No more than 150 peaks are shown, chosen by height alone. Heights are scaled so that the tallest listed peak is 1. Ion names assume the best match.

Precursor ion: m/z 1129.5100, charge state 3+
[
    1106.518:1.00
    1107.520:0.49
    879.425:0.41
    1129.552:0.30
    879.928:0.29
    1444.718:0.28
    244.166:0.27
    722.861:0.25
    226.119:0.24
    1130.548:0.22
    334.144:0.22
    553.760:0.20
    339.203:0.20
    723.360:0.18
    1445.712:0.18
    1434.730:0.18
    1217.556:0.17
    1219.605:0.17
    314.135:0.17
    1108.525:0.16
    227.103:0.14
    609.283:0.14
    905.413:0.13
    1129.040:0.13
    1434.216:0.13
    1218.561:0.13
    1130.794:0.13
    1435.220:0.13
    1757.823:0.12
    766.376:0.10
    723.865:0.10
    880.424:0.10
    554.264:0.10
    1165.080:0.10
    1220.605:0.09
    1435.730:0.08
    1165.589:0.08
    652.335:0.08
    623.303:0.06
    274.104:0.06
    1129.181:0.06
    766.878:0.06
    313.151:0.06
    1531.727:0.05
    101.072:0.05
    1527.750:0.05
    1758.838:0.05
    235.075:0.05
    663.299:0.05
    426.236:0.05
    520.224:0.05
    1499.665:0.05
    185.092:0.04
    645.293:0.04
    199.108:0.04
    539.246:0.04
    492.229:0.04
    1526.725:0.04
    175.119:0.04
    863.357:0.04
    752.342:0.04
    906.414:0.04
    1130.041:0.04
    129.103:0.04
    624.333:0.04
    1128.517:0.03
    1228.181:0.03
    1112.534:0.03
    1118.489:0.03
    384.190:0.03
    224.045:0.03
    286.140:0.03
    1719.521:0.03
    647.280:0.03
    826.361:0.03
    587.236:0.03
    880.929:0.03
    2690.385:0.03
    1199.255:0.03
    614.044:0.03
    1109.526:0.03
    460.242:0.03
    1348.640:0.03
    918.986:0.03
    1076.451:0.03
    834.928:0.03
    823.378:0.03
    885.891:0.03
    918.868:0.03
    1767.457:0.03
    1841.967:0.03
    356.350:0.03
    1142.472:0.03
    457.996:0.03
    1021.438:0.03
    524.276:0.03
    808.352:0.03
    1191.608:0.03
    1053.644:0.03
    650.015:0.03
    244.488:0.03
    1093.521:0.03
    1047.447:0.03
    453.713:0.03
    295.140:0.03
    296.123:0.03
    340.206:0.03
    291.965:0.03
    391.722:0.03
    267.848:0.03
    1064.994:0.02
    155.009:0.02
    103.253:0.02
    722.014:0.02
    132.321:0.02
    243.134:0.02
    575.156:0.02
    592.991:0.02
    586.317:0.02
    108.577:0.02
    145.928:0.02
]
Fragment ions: {"244.166": "y2", "460.242": "y4", "623.303": "y5", "752.342": "y6", "823.378": "y7", "1106.518": "y9", "553.760": "y9++", "1219.605": "y10", "1444.718": "y12", "722.861": "y12++", "1531.727": "y13", "766.376": "y13++", "1757.823": "y15", "879.425": "y15++", "274.104": "b3", "663.299": "b6", "826.361": "b7", "129.103": "y1-H2O", "645.293": "b6-H2O", "808.352": "b7-H2O", "1129.181": "p+++", "185.092": "internal SP", "199.108": "internal PE-CO", "226.119": "internal PQ", "227.103": "internal PE", "243.134": "internal EL", "295.140": "internal SPQ-H2O", "296.123": "internal SPE-H2O", "313.151": "internal SPQ", "314.135": "internal SPE", "339.203": "internal PQL", "426.236": "internal SPQL", "539.246": "internal PESPQ", "647.280": "internal PWAEY", "652.335": "internal PESPQL", "101.072": "Q immonium", "340.206": "internal PQL 13C", "554.264": "y9++ 13C", "723.360": "y12++ 13C", "723.865": "y12++ 13C2", "766.878": "y13++ 13C", "879.928": "y15++ 13C", "880.424": "y15++ 13C2", "880.929": "y15++ 13C3", "1107.520": "y9 13C", "1108.525": "y9 13C2", "1109.526": "y9 13C3", "1220.605": "y10 13C", "1445.712": "y12 13C", "1758.838": "y15 13C"}
Plausible peptides:
- SEGFELYNNSTQNGSPESPQLPWAEYSEPK with an M+1 precursor, 0.45
- SEGFELYNN[Deamidated]STQNGSPESPQLPWAEYSEPK, 0.15
- SEGFELYNNSTQN[Deamidated]GSPESPQLPWAEYSEPK, 0.15
- SEGFELYN[Deamidated]NSTQNGSPESPQLPWAEYSEPK, 0.10
From protein: Afadin (AFDN, P55196)
Species: Homo sapiens

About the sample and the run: This one is from Homo sapiens. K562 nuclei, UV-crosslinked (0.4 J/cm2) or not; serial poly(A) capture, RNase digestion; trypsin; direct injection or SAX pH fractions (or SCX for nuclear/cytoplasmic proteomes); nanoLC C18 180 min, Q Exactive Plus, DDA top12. Cleavage enzyme: trypsin. The fragmentation method was HCD.